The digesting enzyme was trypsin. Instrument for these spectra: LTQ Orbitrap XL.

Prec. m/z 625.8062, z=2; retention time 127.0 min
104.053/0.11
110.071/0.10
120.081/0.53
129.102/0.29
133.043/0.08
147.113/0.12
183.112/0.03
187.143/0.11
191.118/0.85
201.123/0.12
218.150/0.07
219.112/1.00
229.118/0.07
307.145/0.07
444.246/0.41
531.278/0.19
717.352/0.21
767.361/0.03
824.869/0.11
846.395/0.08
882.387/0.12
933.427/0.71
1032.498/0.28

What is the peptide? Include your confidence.
AFVSEWSPEAK (secure, 99%)

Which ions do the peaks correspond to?
y1 at 147.113 | y2 at 218.150 | y4 at 444.246 | y5 at 531.278 | y6 at 717.352 | y7 at 846.395 | y8 at 933.427 | y9 at 1032.498 | b2 at 219.112 | y1-H2O at 129.102 | y2-NH3 at 201.123 | a2 at 191.118 | immonium F at 120.081

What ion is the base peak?
The peak at m/z 219.112 is the ion b2, which here means the first 2 residues (AF), charge 1+.

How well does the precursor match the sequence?
By calculation the m/z is 625.8062, which means an error of 0.0 ppm.

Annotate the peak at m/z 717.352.
m/z 717.352 is labelled y6, which refers to the last 6 residues (WSPEAK), charge 1+.